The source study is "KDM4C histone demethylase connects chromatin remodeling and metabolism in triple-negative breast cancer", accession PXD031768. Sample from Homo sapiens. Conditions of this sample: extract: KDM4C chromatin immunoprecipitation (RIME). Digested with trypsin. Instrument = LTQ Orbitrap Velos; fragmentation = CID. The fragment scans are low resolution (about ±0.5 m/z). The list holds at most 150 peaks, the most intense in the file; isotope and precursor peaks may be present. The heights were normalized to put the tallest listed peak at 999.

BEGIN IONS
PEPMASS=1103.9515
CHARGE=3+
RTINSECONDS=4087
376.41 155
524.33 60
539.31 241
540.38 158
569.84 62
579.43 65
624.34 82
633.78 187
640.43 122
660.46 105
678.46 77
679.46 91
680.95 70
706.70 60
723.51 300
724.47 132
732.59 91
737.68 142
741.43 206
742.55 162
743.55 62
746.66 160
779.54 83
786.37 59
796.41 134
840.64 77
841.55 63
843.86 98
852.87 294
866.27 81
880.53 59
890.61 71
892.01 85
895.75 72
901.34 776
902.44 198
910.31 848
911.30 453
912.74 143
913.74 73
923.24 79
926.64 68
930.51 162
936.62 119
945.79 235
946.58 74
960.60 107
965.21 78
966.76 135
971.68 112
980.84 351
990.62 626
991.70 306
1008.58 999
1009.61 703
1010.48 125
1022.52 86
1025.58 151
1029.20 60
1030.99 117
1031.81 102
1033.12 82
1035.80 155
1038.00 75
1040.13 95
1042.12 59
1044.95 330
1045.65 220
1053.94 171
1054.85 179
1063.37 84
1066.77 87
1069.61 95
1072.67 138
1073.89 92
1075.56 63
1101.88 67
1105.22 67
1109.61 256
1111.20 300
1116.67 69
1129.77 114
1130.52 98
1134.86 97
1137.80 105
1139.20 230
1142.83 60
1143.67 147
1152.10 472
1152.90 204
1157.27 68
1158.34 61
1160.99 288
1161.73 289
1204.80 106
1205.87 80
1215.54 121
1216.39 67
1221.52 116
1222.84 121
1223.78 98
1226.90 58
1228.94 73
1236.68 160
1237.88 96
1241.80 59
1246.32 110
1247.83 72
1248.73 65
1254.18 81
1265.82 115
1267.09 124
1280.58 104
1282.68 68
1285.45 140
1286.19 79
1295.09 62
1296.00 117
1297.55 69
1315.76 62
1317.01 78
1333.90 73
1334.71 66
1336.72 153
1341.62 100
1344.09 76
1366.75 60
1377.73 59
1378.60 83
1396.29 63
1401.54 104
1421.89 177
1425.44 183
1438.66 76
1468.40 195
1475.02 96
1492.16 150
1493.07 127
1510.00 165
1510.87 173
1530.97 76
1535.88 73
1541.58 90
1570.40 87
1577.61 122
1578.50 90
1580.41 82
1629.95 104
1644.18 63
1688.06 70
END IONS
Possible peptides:
1) (+229.16)-TFTVTEK(+229.16)PEVID(-18.01)ASELTPAVTTYK(+229.16) | 0.45
2) (+229.16)-TFTVTE(-18.01)K(+229.16)PEVIDASELTPAVTTYK(+229.16) | 0.15
3) (+229.16)-T(-18.01)FTVTEK(+229.16)PEVIDASELTPAVTTYK(+229.16) | 0.05
4) (+229.16)-TFT(-18.01)VTEK(+229.16)PEVIDASELTPAVTTYK(+229.16) | 0.05
Measured neutral mass: 3308.833 Da
Ion assignments for the leading candidate: 539.31 y2, 579.43 b3, 640.43 y3, 678.46 b4, 741.43 y4, 892.01 b12-18^2+, 901.34 b12^2+, 910.31 y15^2+, 936.62 b13^2+, 1008.58 y7, 1009.61 y7 iso1, 1044.95 b15^2+, 1109.61 y8, 1152.10 b17^2+, 1222.84 y9, 1223.78 y9 iso1, 1265.82 b7, 1285.45 b20^2+, 1438.66 y11